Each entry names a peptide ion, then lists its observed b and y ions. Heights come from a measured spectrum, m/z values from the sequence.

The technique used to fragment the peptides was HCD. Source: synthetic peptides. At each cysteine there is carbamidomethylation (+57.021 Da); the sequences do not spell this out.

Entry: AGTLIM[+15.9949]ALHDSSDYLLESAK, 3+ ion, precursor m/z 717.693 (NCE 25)
129.066	2 = b2
147.113	1 = y1
230.114	15 = b3
305.182	6 = y3
343.198	9 = b4
434.225	6 = y4
456.282	4 = b5
547.309	15 = y5
603.317	1 = b6
660.393	10 = y6
664.811	8 = b13++
682.820	12 = y12++
739.362	5 = y13++
746.343	3 = b14++
774.881	11 = y14++
802.885	3 = b15++
823.456	8 = y7
848.398	59 = y15++
904.940	100 = y16++
938.483	7 = y8
961.482	39 = y17++
1012.006	11 = y18++
1025.515	5 = y9
1040.517	11 = y19++
1112.547	4 = y10
1227.574	4 = y11
1328.615	3 = b13
1364.633	3 = y12

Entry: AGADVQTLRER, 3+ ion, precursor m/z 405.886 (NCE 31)
129.066	15 = b2
175.119	14 = y1
200.103	2 = b3
304.162	2 = y2
315.130	1 = b4
337.701	2 = y5++
401.730	10 = y6++
451.264	52 = y7++
508.778	51 = y8++
544.296	44 = y9++
572.807	100 = y10++
674.394	2 = y5
802.453	1 = y6

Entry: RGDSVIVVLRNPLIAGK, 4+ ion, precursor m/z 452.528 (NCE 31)
147.113	17 = y1
204.134	26 = y2
275.171	31 = y3
299.700	1 = y6++
329.157	9 = b3
388.255	18 = y4
416.189	47 = b4
434.772	4 = y8++
491.314	30 = y9++
501.340	2 = y5
515.257	100 = b5
540.848	70 = y10++
590.382	83 = y11++
598.392	3 = y6
605.357	20 = b11++
628.341	40 = b6
646.924	23 = y12++
710.425	2 = b13++
712.435	1 = y7
727.410	10 = b7
868.536	1 = y8

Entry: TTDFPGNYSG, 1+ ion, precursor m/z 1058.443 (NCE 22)
318.130	2 = b3
465.198	3 = b4
562.251	3 = b5
594.252	100 = y6
619.272	2 = b6
733.315	9 = b7
741.320	12 = y7
856.347	3 = y8
896.378	26 = b8
983.411	9 = b9

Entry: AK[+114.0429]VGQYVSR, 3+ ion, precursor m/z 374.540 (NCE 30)
175.119	81 = y1
262.151	84 = y2
314.182	31 = b2
361.219	100 = y3
413.251	19 = b3
524.283	79 = y4
598.331	18 = b5
709.363	14 = y6
808.431	15 = y7

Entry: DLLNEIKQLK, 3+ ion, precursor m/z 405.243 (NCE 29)
147.113	10 = y1
229.118	12 = b2
260.197	4 = y2
315.221	4 = y5++
379.742	4 = y6++
388.255	6 = y3
436.764	46 = y7++
493.306	100 = y8++
516.350	12 = y4
549.848	5 = y9++
629.434	12 = y5
758.477	14 = y6
872.520	8 = y7

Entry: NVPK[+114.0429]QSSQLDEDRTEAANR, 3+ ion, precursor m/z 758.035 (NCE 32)
175.119	4 = y1
214.119	7 = b2
409.217	7 = y7++
431.236	6 = y4
466.731	6 = y8++
531.252	9 = y9++
588.766	2 = y10++
645.308	2 = y11++
661.326	4 = y6
709.337	2 = y12++
752.853	7 = y13++
796.369	26 = y14++
817.427	4 = y7
860.398	35 = y15++
981.467	15 = y16++
1029.994	100 = y17++
1061.497	4 = y9

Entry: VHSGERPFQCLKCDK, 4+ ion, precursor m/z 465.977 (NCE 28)
147.113	5 = y1
237.135	24 = b2
324.167	2 = b3
333.670	2 = b6++
412.194	2 = y6++
422.170	5 = y3
451.225	2 = y10+++
455.730	2 = b8++
513.247	7 = y12+++
519.759	3 = b9++
542.257	100 = y13+++
550.265	7 = y4
572.264	6 = b14+++
587.943	31 = y14+++
598.284	6 = y9++
599.775	2 = b10++
663.349	2 = y5
769.366	4 = y12++
812.882	4 = y13++
823.380	2 = y6